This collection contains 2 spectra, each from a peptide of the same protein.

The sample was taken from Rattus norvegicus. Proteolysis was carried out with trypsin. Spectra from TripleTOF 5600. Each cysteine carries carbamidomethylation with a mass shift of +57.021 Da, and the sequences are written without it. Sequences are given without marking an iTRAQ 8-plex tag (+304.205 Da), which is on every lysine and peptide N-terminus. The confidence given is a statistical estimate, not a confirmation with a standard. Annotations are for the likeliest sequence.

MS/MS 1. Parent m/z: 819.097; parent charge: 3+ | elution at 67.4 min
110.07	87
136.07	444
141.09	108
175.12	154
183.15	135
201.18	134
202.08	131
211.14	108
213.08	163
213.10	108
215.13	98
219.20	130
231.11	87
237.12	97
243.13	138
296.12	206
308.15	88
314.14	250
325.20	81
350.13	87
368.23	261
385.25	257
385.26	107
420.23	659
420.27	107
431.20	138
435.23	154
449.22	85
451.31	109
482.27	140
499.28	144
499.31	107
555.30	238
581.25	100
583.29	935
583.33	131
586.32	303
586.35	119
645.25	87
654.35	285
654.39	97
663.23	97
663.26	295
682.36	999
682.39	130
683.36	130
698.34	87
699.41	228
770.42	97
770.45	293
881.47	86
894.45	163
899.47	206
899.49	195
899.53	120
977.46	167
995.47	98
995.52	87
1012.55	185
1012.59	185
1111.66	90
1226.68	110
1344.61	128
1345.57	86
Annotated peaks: 682.36: b3, 583.29: b2, 420.23: b1, 136.07: immonium Y, 586.32: y5, 663.26: PDTYAD internal, 770.45: y7, 368.23: y3-NH3, 555.30: a2, 699.41: y6, 899.49: y8, 1012.59: y9, 894.45: b5, 175.12: y1, 482.27: y4-NH3, 243.13: IE internal, 183.15: PI-CO internal, 202.08: SN internal, 682.39: y6-NH3, 1344.61: b9, 1226.68: y11, 211.14: PI internal, 995.47: b6, 1111.66: y10, 881.47: y8-H2O
Proposed peptide: DYVPDTYADVIEALSNPIR, probability 0.99

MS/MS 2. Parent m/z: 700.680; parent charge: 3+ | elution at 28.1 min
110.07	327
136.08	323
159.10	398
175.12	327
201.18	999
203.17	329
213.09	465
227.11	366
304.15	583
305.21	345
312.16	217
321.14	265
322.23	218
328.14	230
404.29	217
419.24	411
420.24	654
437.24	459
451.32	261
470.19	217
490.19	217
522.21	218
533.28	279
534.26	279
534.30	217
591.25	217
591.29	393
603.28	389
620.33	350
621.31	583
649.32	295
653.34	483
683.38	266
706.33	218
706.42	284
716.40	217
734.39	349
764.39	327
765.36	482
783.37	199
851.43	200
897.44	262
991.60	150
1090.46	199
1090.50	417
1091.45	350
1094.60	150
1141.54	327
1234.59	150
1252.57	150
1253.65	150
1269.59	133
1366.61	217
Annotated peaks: 621.31: b3, 437.24: y3, 734.39: b4, 305.21: whole tag, 175.12: y1, 649.32: y5, 534.26: y4-H2O, 897.44: y7, 1366.61: y11
Proposed peptide: NDSIPQEDFTPDVYR, probability 0.98

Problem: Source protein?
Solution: 1-phosphatidylinositol 4,5-bisphosphate phosphodiesterase beta-1 (Plcb1, P10687).

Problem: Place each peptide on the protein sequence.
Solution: NDSIPQEDFTPDVYR (199-213), DYVPDTYADVIEALSNPIR (797-815).

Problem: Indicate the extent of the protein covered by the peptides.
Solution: 3% of the protein: 34 of 1216 residues.